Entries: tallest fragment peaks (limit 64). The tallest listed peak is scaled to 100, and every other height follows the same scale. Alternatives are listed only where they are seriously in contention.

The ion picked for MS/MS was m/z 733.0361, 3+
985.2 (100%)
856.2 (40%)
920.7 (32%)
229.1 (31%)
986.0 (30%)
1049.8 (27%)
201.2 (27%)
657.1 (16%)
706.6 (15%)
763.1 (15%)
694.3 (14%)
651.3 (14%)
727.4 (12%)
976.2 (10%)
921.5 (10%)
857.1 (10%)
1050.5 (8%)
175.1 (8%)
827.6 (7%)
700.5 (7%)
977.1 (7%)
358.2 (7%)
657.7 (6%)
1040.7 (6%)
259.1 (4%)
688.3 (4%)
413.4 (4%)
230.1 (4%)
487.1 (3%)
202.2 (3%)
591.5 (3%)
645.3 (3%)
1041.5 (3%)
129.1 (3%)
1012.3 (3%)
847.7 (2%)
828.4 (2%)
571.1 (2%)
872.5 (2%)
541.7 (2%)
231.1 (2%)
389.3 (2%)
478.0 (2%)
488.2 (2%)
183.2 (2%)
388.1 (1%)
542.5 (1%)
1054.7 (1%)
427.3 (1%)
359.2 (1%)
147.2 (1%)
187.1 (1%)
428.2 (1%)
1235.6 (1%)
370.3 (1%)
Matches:
1. VEEEGEIVMVKEHRELDR (99%)
Chemical formula: C92H153N27O33S; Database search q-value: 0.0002; Protein match: Rap guanine nucleotide exchange factor 2 (Rapgef2, Q8CHG7); Species: Mus musculus; Neutral mass: 2196.086 Da; Order taken from the database: V10-E12, R14-D17
Fragment annotation: 175.1 y1, 201.2 a2, 229.1 b2, 358.2 b3, 359.2 b3 iso1, 413.4 y6 2+, 487.1 b4, 488.2 b4 iso1, 571.1 y14 3+, 591.5 y9 2+, 645.3 a6, 651.3 y16-H2O 3+, 657.1 y10 2+, 688.3 y5, 706.6 y11 2+, 727.4 precursor-H2O 3+, 763.1 y12 2+, 827.6 y13 2+, 856.2 y14 2+, 920.7 y15 2+, 976.2 y16-H2O 2+, 985.2 y16 2+, 1012.3 b17 2+, 1040.7 y17-H2O 2+, 1049.8 y17 2+

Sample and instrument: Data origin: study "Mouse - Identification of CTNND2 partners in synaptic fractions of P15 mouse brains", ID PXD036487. Derived from Mus musculus. Sample details: strain: Swiss; material: brain synaptic membrane fraction; time: postnatal day 15. The digesting enzyme was trypsin. Note that the data were acquired on Orbitrap Fusion with HCD fragmentation. Fragment tolerance: 0.5 m/z.